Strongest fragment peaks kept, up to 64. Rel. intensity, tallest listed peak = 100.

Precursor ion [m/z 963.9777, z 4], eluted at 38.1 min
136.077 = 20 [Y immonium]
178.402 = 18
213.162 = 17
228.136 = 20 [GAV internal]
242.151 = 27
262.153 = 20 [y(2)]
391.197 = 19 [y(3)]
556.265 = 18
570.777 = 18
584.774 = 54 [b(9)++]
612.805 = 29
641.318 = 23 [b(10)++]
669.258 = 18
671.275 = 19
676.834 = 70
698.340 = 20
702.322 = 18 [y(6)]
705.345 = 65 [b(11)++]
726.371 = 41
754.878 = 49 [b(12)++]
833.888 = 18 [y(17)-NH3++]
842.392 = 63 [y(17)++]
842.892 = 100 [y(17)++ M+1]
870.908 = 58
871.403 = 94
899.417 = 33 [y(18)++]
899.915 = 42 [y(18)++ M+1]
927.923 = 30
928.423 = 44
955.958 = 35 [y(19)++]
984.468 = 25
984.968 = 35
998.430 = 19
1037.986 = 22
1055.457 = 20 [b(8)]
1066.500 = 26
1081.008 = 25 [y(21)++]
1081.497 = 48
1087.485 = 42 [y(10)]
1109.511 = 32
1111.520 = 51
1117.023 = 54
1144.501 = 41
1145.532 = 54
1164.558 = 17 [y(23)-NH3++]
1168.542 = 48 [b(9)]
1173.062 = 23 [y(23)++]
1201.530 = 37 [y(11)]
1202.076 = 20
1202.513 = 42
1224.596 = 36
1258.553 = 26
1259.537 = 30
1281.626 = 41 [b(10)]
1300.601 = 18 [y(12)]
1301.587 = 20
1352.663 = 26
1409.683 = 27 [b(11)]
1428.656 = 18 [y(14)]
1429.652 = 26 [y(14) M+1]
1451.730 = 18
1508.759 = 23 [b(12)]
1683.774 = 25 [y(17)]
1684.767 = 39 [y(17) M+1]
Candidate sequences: {"LEEEH(+57.02)VTC(+57.02)LLQVLASYINPASGAVNGEAQSSHESR": 0.15, "LEE(+57.02)EHVTC(+57.02)LLQVLASYINPASGAVNGEAQSSHESR": 0.10, "LEEE(+57.02)HVTC(+57.02)LLQVLASYINPASGAVNGEAQSSHESR": 0.10, "LE(+57.02)EEHVTC(+57.02)LLQVLASYINPASGAVNGEAQSSHESR": 0.10}
Measured neutral mass: 3851.882 Da

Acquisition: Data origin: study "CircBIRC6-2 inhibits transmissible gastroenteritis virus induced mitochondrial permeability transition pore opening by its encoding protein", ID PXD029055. The sample was taken from Sus scrofa domesticus. Sample details: strain: IPEC-J2; material: cells; genotype: overexpression of Flag-BIRC6-236aa; treatment: TGEV infection; dose: 1 MOI; time: 12 h after infection. The proteins had been digested by trypsin. The measurements used Orbitrap Fusion Lumos as the mass spectrometer and HCD for fragmentation.